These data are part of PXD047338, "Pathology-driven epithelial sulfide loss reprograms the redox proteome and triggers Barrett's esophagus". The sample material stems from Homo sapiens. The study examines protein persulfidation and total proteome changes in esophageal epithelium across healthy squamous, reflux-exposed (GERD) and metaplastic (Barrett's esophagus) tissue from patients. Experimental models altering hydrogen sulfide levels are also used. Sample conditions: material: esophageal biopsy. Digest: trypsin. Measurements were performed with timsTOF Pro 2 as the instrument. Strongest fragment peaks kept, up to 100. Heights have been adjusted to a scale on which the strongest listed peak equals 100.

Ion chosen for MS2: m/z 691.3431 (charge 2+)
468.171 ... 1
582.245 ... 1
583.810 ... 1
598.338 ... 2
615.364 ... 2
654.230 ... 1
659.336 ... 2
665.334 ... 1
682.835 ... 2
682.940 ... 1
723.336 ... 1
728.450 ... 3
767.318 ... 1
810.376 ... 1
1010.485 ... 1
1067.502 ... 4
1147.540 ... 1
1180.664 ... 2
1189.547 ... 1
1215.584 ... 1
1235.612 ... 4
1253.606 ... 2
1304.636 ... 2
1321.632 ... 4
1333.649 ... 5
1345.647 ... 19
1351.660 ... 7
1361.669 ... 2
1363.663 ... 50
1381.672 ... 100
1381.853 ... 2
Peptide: QSVEADINGLRR with an aluminium ion in place of three protons (+23.958 Da) (unlocalised)
How sure: 40%
Observed mass: 1380.672 Da
What each peak is:
- b4, 468.171
- y5-NH3, 598.338
- y5, 615.364
- b6, 654.230
- parent-NH3++, 682.835
- y6, 728.450
- b7, 767.318
- y9, 1067.502
- b11-H2O, 1189.547
- y11-H2O, 1235.612
- y11, 1253.606
- parent, 1381.672